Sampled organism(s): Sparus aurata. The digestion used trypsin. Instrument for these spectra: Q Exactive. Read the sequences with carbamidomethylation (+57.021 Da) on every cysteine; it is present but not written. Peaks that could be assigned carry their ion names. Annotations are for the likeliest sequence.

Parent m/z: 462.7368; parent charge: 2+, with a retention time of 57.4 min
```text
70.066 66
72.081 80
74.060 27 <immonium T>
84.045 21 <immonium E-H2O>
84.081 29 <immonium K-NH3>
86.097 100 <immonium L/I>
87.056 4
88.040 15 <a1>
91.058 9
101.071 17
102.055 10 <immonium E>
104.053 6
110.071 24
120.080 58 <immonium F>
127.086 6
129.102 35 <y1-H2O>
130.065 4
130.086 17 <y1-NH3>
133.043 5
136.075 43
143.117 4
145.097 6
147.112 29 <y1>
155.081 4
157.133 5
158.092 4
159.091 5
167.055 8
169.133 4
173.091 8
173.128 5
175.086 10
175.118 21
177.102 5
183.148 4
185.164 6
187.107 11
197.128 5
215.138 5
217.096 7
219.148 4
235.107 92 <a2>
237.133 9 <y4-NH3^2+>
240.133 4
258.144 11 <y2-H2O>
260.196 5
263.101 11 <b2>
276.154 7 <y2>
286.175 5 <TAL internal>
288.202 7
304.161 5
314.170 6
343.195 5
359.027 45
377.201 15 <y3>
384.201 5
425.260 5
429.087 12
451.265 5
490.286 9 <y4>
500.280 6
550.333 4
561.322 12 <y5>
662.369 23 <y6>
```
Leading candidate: DFTALTEK
Match probability: 99%
Precursor mass error: -1.0 ppm; Explained intensity: 51%; Cleavages seen: 6 of 7; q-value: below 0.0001; Protein: Uncharacterized LOC115582431 (LOC115582431, A0A671USS1); Protein positions: 636-643; Organism: Sparus aurata